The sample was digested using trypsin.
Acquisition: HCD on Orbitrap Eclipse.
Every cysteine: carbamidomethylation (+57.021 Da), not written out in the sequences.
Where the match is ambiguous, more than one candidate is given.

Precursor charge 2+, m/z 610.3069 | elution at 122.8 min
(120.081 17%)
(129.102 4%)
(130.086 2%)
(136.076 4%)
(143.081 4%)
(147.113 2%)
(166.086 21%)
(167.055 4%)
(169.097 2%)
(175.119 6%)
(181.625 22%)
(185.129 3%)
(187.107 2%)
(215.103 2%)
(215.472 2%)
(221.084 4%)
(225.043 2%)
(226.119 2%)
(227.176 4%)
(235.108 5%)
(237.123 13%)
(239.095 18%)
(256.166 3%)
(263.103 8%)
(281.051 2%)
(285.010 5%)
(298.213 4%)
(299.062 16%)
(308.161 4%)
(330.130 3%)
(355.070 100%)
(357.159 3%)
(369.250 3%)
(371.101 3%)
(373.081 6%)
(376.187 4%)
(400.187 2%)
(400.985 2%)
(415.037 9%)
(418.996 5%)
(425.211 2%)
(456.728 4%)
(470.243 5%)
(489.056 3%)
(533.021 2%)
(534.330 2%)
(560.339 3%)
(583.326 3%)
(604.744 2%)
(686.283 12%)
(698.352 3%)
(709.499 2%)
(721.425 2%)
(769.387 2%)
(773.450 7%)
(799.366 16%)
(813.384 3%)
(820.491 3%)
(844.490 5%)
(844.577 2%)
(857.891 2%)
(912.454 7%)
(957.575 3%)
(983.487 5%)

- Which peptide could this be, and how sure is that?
  VDDPAGMLLAAF
How sure: 99%

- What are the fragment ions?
  y1	166.086
y2	237.123
y3	308.161
y5	534.330
b2	215.103
b3	330.130
b7	686.283
b8	799.366
b9	912.454
b10	983.487
a2	187.107
internal PAG	226.119
internal LAA	256.166
internal LLA	298.213
internal PAGM	357.159
internal LLAA	369.250
internal PAGML	470.243
internal PAGMLL	583.326
immonium F	120.081

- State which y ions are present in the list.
  y1, y2, y3 and y5.

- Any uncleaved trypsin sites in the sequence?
  No site was missed.

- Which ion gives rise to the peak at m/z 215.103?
  The peak at m/z 215.103 comes from b2, that is, the first 2 residues (VD), charge 1+.

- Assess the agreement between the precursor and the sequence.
  The computed m/z is 610.3050; the error is therefore +3.1 ppm.